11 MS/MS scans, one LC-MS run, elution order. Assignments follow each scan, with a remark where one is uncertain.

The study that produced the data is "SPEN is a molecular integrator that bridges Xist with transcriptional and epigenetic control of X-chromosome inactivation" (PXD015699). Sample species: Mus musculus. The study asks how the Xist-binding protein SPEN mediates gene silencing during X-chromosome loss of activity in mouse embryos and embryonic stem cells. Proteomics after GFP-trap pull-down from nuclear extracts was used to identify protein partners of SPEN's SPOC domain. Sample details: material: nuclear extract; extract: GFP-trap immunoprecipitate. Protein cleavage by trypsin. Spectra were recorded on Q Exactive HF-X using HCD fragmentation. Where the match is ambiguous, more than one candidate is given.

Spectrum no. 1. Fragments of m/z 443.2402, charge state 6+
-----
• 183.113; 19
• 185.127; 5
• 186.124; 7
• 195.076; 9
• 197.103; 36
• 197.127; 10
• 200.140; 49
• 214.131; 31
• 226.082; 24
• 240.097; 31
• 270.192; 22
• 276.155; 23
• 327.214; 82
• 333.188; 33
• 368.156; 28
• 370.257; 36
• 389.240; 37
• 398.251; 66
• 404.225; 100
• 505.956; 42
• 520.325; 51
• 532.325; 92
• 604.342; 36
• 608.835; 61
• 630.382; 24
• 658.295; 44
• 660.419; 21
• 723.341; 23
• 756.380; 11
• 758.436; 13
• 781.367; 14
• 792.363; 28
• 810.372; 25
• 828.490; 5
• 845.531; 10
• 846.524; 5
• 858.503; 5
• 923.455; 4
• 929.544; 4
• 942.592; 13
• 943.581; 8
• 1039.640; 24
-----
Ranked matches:
#1 RLGANQENQQPNHQPPGKKPFLR, fairly high
Marked peaks:
- b2+, 270.19
- b3+, 327.21
- a4+, 370.26
- b4+, 398.25
- y13+++, 505.96
- y9++, 520.33
- y4+, 532.33
- y5+, 660.42
- y13++, 758.44
- y7+, 845.53
- y8+, 942.59
- y9+, 1039.64

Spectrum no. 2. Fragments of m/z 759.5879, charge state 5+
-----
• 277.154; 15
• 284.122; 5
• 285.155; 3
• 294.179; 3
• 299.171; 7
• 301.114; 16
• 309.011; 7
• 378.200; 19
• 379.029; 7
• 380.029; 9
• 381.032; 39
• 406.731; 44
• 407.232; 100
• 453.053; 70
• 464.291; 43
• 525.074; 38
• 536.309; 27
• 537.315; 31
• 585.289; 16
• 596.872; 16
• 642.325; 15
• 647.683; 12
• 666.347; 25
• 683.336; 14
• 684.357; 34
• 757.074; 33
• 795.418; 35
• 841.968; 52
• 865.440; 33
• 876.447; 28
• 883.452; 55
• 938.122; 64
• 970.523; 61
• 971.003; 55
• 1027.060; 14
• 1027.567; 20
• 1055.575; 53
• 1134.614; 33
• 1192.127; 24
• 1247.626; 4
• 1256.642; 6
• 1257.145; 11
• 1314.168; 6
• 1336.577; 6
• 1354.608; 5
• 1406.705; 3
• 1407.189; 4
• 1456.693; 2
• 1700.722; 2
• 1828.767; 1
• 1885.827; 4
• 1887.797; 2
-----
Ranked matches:
#1 TVGPTEVAQVGGADEDGTGLEQYPTEHKPSVIVTRR, fairly high
Marked peaks:
- QVG internal, 285.16
- VAQ internal, 299.17
- GGAD internal, 301.11
- y8++, 464.29
- b6+, 585.29
- y10++, 596.87
- b7-H2O+, 666.35
- b7+, 684.36
- y14++, 841.97
- b9-H2O+, 865.44
- y23+++, 876.45
- b9+, 883.45
- y26+++, 938.12
- y16++, 970.52
- y17++, 1027.06
- y17++ isotope, 1027.57
- y18++, 1055.58
- y20++, 1134.61
- y21++, 1192.13
- y22-H2O++, 1247.63
- y22++, 1256.64
- y22++ isotope, 1257.15
- y23++, 1314.17
- y26++, 1406.71

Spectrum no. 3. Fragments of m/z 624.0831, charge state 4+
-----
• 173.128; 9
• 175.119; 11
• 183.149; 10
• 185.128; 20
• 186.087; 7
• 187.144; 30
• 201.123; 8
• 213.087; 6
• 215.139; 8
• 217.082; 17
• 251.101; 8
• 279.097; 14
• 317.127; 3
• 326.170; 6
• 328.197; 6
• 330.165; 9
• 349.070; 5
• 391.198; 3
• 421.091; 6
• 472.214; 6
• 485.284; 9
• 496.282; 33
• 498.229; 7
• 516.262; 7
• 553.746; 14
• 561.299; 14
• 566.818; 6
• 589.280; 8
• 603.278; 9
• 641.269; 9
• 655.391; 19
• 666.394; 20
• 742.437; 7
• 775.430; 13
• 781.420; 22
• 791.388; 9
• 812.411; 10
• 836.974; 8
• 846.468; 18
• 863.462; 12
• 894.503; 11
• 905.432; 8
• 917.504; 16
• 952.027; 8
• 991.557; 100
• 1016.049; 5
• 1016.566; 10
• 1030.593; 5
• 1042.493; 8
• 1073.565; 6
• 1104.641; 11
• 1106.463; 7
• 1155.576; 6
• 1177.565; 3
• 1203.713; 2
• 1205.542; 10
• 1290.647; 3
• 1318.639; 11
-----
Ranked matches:
#1 AIYDETQGRQQVLPLDSIYRK, high
Marked peaks:
- b2+, 185.13
- PLD internal, 326.17
- y8++, 496.28
- y5+, 666.39
- y6+, 781.42
- y14++, 836.97
- y7+, 894.50
- y8+, 991.56
- y17++, 1016.05
- y18++, 1073.57
- y9+, 1104.64
- y10+, 1203.71
Apparently also in the isolation window: SELAATLGLSER (2+, m/z 623.83): y1+ 175.12, b2+ 217.08, b3+ 330.17, y5+ 561.30, y7+ 775.43, y8+ 846.47, y9+ 917.50, y10+ 1030.59

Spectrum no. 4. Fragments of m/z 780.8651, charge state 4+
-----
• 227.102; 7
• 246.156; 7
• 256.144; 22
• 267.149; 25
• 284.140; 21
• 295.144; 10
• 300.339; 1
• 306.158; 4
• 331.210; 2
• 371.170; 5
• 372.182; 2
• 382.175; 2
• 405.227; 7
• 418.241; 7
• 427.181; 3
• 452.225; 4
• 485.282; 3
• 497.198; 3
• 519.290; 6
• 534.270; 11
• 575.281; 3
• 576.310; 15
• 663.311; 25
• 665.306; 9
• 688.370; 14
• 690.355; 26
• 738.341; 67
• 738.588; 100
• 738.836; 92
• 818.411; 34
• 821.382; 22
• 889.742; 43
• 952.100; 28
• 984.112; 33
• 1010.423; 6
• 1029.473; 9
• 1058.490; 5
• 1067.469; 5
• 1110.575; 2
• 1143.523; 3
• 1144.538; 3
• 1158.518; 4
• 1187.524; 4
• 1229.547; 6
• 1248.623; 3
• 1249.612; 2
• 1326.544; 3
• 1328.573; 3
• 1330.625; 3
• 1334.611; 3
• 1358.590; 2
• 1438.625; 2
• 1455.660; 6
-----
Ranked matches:
#1 GLPWSCSAEEVM[Oxidation]RFFSDCKIQNGTSGVR, fairly high
Marked peaks:
- y3+, 331.21
- PWS internal, 371.17
- FFS internal, 382.18
- y4+, 418.24
- y5+, 519.29
- y6+, 576.31
- y7+, 690.36
- y26++++, 738.34
- y26++++ isotope, 738.59
- y26++++ 2nd isotope, 738.84
- y8+, 818.41
- y15-NH3++, 821.38
- y24+++, 889.74
- y26+++, 984.11

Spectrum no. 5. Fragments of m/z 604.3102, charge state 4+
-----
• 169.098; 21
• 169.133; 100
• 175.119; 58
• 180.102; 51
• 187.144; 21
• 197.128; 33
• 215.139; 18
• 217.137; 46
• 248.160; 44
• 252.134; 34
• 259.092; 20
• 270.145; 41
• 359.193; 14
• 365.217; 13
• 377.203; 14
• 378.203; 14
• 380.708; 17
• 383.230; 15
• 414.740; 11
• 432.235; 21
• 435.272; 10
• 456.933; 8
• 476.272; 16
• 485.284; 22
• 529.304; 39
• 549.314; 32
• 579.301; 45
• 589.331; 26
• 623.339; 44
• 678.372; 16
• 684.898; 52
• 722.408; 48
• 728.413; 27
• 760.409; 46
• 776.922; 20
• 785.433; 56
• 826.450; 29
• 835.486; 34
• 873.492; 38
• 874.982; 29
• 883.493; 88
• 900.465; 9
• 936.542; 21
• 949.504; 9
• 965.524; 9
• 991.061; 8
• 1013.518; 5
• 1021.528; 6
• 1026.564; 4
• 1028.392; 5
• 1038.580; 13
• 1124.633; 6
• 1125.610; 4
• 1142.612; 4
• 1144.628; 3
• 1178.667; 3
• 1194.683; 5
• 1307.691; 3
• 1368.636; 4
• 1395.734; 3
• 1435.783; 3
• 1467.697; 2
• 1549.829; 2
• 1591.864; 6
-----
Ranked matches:
#1 LMEEIM[Oxidation]SEKENKTIVFVETK, medium
#2 LM[Oxidation]EEIMSEKENKTIVFVETK, very low
These differ only in where the modification sits.
Marked peaks under the best match:
- y3-H2O++, 180.10
- a2+, 217.14
- y2+, 248.16
- y3-H2O+, 359.19
- y3+, 377.20
- y4+, 476.27
- y5+, 623.34
- y6+, 722.41
- y14++, 826.45
- y7+, 835.49
- y8+, 936.54
- y10+, 1178.67
Apparently also in the isolation window: LAIHNPNLPATLPVNSPTLPPVRYNRR (5+, m/z 604.94): y1+ 175.12, b4+ 435.27, b5+ 549.31, b7+ 760.41, b8+ 873.49

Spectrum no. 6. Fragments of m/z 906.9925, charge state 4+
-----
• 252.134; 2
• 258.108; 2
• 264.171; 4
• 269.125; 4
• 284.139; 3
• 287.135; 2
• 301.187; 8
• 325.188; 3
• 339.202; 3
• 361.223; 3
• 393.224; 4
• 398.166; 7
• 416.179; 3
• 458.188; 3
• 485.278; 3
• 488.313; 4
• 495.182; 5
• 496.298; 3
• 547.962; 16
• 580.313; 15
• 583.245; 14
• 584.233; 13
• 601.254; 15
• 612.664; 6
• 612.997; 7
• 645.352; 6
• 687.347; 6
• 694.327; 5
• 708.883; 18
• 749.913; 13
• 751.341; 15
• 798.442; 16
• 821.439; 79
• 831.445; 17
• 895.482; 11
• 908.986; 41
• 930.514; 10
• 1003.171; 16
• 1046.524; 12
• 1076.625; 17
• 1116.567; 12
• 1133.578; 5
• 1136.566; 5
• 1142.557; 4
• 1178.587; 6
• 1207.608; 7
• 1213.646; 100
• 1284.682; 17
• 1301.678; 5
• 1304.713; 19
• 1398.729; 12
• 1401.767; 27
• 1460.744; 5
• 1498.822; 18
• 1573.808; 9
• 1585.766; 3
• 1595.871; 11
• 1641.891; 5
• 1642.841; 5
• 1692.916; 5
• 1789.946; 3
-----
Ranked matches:
#1 VGVHLLEPATRDGAPQPPPPPPPPMPLQLEAHLR, fairly high
Marked peaks:
- PLQ internal, 339.20
- b4+, 393.22
- y4+, 496.30
- b16+++, 547.96
- b17+++, 580.31
- b18+++, 612.66
- b18+++ isotope, 613.00
- b14++, 708.88
- y13++, 749.91
- y14++, 798.44
- b16++, 821.44
- y9+, 1076.63
- y11+, 1304.71
- y12+, 1401.77
- y13+, 1498.82
- y14+, 1595.87
- y15+, 1692.92

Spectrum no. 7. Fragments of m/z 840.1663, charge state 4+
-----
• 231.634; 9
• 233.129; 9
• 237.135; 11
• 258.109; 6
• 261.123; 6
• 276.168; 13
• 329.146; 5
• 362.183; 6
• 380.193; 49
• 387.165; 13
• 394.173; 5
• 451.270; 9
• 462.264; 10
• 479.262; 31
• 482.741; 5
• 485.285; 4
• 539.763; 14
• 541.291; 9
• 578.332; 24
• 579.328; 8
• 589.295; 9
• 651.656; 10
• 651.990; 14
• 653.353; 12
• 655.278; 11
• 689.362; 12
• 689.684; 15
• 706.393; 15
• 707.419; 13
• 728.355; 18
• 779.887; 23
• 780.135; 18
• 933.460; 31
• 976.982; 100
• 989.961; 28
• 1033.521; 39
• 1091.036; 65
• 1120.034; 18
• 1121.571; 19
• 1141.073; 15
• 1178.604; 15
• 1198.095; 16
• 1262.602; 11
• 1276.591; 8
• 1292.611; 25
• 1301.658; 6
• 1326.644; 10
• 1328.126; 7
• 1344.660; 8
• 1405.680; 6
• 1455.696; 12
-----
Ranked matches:
#1 LEHVVQEENVDISEDGMKALVTLSSGDMRR, fairly high
Marked peaks:
- y3++, 231.63
- HV internal, 237.14
- QE internal, 258.11
- NVD internal, 329.15
- b3-H2O+, 362.18
- b3+, 380.19
- a4+, 451.27
- y3+, 462.26
- b4+, 479.26
- b8++, 482.74
- b9++, 539.76
- y15+++, 541.29
- b5+, 578.33
- b10++, 589.30
- y18+++, 651.66
- y18+++ isotope, 651.99
- y12++, 653.35
- y19+++, 689.36
- b6+, 706.39
- y17++, 933.46
- y18++, 976.98
- y19++, 1033.52
- y20++, 1091.04
- y10+, 1121.57
- b11+, 1292.61
- y24++, 1326.64
- b12+, 1405.68

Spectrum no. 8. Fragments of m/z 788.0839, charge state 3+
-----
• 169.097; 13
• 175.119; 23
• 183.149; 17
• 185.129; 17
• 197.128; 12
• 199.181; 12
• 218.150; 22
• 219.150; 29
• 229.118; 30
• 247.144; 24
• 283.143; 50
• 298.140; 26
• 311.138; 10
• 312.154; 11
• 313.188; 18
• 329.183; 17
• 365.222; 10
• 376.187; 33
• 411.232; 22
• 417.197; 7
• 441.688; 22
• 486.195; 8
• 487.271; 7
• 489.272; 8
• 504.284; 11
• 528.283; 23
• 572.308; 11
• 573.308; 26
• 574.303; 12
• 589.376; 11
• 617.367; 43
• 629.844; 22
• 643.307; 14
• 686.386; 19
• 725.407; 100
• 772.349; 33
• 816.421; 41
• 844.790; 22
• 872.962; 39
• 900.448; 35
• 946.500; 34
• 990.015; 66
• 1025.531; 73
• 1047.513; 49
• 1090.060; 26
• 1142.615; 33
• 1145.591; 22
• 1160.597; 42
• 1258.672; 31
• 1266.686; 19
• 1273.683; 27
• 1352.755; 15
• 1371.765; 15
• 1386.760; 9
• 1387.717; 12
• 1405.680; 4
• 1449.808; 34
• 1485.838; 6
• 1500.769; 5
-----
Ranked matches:
#1 ALQASFLNSSVLTDEEVNRLR, fairly high
Marked peaks:
- y1+, 175.12
- b2+, 185.13
- b3+, 313.19
- y14++, 816.42
- y15++, 872.96
- y16++, 946.50
- y17++, 990.02
- y18++, 1025.53
- y13-NH3+, 1500.77

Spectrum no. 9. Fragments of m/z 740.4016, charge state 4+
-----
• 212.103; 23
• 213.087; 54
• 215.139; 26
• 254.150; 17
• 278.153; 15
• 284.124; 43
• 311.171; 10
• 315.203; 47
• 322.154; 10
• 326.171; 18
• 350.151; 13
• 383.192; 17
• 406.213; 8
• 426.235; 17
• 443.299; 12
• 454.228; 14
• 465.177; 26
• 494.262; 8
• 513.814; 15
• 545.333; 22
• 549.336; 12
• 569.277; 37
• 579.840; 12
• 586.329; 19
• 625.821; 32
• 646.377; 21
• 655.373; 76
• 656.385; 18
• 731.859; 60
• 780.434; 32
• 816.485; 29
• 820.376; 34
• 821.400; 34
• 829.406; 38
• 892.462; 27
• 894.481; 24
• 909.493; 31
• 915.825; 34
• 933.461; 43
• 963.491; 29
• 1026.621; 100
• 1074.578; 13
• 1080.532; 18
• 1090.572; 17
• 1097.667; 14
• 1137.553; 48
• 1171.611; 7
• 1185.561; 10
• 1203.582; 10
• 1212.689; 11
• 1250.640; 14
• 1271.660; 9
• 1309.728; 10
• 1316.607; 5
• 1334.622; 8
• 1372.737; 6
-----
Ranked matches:
#1 LTGM[Oxidation]AFRVPTPNVSVVDLTCRLEKPAK, fairly high
Marked peaks:
- b2+, 215.14
- b3-H2O+, 254.15
- y3+, 315.20
- b5-CH4SO+, 426.24
- y4+, 443.30
- y10++, 579.84
- b8+, 892.46
- b10+, 1090.57
Apparently also in the isolation window: GLPDAPLGLTPSLTK (2+, m/z 740.42): b4+ 383.19, b5+ 454.23, y5+ 545.33, y6+ 646.38, y8+ 816.49, y10+ 1026.62, y12+ 1212.69

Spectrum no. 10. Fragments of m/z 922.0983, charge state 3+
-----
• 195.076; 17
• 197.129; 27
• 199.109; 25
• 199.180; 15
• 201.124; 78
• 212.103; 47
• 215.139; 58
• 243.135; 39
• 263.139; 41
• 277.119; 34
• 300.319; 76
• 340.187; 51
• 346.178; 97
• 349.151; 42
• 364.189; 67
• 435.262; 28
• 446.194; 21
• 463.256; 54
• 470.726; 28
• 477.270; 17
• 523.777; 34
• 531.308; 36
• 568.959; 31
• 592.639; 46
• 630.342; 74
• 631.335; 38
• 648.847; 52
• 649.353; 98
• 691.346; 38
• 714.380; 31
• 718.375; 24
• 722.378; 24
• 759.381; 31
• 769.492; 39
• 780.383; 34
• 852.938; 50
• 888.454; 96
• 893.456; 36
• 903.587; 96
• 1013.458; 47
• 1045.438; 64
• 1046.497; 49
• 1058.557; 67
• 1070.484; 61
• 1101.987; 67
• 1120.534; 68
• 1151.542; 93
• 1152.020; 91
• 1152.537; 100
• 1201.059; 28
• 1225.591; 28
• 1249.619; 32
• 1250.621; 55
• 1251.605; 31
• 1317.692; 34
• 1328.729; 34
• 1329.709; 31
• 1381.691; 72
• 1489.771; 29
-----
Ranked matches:
#1 VTYVVLDEADRMFDM[Oxidation]GFEPQVMR, medium
#2 VTYVVLDEADRM[Oxidation]FDMGFEPQVMR, very low
These differ only in where the modification sits.
Marked peaks under the best match:
- b2+, 201.12
- b3-H2O+, 346.18
- b3+, 364.19
- a4+, 435.26
- b4+, 463.26
- y5+, 630.34
- y6+, 759.38
- y17++, 1045.44
- y18++, 1101.99
- y20++, 1201.06

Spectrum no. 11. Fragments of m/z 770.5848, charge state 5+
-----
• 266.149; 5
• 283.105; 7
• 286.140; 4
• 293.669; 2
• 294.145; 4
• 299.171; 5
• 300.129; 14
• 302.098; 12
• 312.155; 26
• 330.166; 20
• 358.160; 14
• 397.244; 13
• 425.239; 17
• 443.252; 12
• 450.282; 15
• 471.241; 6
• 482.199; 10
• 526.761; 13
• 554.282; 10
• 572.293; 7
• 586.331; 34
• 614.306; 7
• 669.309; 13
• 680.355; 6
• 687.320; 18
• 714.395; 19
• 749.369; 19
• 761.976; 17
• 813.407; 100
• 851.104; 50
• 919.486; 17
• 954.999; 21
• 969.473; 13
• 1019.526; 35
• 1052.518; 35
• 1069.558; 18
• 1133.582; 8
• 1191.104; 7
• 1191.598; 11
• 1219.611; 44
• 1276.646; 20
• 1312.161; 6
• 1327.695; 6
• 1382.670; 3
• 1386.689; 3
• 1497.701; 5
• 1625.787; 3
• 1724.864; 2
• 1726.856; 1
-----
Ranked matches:
#1 ESLLEDIQANNALGDEVEAIVKDVCKPNEFDKFR, high
Marked peaks:
- LGD internal, 286.14
- NAL internal, 299.17
- ANN internal, 300.13
- GDE internal, 302.10
- b3-H2O+, 312.16
- b3+, 330.17
- LED internal, 358.16
- b4-H2O+, 425.24
- b4+, 443.25
- y3+, 450.28
- LLED internal, 471.24
- y8++, 526.76
- b5-H2O+, 554.28
- b5+, 572.29
- b6-H2O+, 669.31
- b6+, 687.32
- y12++, 749.37
- y13++, 813.41
- y22+++, 851.10
- y15++, 919.49
- y16++, 955.00
- y17++, 1019.53
- y8+, 1052.52
- y19++, 1133.58
- y20++, 1191.10
- y20++ isotope, 1191.60
- y21++, 1219.61
- y11+, 1382.67
- y12+, 1497.70
- y13+, 1625.79
- y14+, 1724.86